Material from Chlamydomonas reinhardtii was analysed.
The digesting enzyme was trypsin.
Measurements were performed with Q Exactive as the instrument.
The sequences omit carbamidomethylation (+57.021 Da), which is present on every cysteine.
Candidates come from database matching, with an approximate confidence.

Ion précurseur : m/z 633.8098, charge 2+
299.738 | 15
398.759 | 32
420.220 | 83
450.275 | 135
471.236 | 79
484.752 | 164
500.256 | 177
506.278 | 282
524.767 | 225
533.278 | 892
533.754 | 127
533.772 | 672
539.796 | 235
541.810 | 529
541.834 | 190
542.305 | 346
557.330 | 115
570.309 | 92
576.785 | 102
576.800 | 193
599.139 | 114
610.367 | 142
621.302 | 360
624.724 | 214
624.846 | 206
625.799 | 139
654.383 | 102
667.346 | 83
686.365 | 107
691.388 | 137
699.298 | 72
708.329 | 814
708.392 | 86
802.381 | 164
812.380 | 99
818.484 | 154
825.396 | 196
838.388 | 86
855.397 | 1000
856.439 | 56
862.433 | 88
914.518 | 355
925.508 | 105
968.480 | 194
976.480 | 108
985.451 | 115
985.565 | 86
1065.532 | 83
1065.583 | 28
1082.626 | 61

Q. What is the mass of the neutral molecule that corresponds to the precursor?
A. 1265.605 Da; that is (m/z − 1.00728) times 2.

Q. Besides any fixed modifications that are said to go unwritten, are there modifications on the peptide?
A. Negative.

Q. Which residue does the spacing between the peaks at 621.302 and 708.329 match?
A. A gap of 87.027 fits serine (S), residue mass 87.032.

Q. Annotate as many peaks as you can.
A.
y4: 506.278
y5: 621.302
y6: 708.329
y7: 855.397
y8: 968.480
y9: 1065.532
y10++: 576.785

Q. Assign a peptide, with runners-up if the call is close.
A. NSPLFSDSPFR - almost certain, 99%

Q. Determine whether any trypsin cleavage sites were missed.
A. There are none.

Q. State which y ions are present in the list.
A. y4, y5, y6, y7, y8, y9 and y10.